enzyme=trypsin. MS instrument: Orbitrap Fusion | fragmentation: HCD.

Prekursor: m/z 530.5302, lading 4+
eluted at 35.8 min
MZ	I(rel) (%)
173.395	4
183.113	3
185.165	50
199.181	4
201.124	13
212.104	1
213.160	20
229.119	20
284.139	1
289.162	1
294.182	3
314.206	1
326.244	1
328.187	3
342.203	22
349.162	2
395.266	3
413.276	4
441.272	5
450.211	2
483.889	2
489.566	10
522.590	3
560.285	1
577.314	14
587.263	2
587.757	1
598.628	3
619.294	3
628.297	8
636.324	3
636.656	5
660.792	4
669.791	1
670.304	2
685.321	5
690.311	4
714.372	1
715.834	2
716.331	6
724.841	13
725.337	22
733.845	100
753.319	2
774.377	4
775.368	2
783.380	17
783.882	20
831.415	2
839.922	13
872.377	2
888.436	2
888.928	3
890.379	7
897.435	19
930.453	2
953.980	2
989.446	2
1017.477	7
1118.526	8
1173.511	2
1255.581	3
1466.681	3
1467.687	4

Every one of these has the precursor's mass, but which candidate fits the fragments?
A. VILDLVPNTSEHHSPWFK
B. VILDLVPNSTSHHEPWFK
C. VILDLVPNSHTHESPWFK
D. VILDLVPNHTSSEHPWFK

The answer is D.

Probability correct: 0.99
Peak annotations: 294.182 -> y2 +FK; 577.314 -> y4 +PW; 289.162 -> y4(2+); 714.372 -> y5 +H; 930.453 -> y7 +SE; 1017.477 -> y8 +S; 1118.526 -> y9 +T; 1255.581 -> y10 +H; 628.297 -> y10(2+); 685.321 -> y11(2+) +N; 1466.681 -> y12 +P; 733.845 -> y12(2+); 489.566 -> y12(3+); 783.380 -> y13(2+) +V; 522.590 -> y13(3+); 839.922 -> y14(2+) +L; 560.285 -> y14(3+); 897.435 -> y15(2+) +D; 598.628 -> y15(3+); 953.980 -> y16(2+) +L; 636.324 -> y16(3+); 213.160 -> b2 +VI; 326.244 -> b3 +L; 441.272 -> b4 +D; 619.294 -> y10-H2O(2+); 724.841 -> y12-H2O(2+); 725.337 -> y12-NH3(2+); 774.377 -> y13-H2O(2+); 831.415 -> y14-NH3(2+); 888.436 -> y15-H2O(2+); 888.928 -> y15-NH3(2+); 185.165 -> a2; 413.276 -> a4; 201.124 -> int. LD-CO; 212.104 -> int. PN; 229.119 -> int. LD; 284.139 -> int. PW; 328.187 -> int. DLV; 342.203 -> int. ILD; 349.162 -> int. PNH; 450.211 -> int. PNHT; 636.656 -> y16(3+)+i; 783.882 -> y13(2+)+i; 1467.687 -> y12+i